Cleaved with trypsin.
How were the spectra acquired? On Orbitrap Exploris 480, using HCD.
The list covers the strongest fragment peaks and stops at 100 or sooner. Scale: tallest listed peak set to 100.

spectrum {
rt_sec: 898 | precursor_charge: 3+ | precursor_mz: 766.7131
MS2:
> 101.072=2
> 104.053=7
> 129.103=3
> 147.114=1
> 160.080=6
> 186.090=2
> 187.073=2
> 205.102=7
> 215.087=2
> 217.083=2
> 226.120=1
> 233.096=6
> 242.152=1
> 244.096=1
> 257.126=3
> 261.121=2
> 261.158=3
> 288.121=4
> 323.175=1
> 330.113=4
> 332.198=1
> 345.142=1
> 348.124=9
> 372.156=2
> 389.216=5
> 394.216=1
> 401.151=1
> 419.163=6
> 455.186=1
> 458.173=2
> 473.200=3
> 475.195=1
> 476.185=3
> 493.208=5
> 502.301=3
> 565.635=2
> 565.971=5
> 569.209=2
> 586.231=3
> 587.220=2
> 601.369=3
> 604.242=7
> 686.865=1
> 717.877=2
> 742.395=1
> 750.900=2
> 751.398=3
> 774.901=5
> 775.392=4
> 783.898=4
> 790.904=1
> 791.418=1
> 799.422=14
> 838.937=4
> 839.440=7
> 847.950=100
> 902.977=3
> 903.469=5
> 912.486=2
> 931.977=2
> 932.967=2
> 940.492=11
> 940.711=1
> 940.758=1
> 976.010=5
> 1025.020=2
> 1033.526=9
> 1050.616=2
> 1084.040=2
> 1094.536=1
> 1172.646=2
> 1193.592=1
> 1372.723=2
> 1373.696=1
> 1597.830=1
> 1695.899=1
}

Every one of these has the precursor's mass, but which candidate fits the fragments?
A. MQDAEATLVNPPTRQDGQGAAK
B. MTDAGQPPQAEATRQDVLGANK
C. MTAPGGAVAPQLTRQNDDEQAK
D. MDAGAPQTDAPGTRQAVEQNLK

Choose B, MTDAGQPPQAEATRQDVLGANK.

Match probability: 0.99
Ions assigned: 847.950 = y16++, 799.422 = y15++, 940.492 = y18++, 348.124 = b3+, 1033.526 = y20++, 839.440 = y16-NH3++, 104.053 = immonium M, 205.102 = a2+, 604.242 = b6+, 419.163 = b4+, 233.096 = b2+, 976.010 = y19++, 389.216 = y4+, 903.469 = y17-NH3++, 838.937 = y16-H2O++, 330.113 = b3-H2O+, 288.121 = int(TDA), 261.158 = y2+, 502.301 = y5+, 476.185 = b5+, 586.231 = b6-H2O+, 257.126 = int(AGQ), 902.977 = y17-H2O++, 751.398 = y14++ isotope, 601.369 = y6+, 129.103 = y1-H2O+, 186.090 = int(GQ), 372.156 = int(DAGQ), 187.073 = int(DA), 1084.040 = y21++, 750.900 = y14++, 215.087 = b2-H2O+, 587.220 = b6-NH3+, 458.173 = b5-H2O+, 217.083 = int(TD), 101.072 = immonium Q, 931.977 = y18-NH3++, 1372.723 = y13+, 1172.646 = y11+, 1025.020 = y20-NH3++, 686.865 = y13++, 1597.830 = y15+, 147.114 = y1+, 323.175 = int(QPP), 244.096 = int(QD), 345.142 = int(TDAG), 226.120 = int(QP), 242.152 = int(LGA), 401.151 = b4-H2O+, 332.198 = y3+, 790.904 = y15-NH3++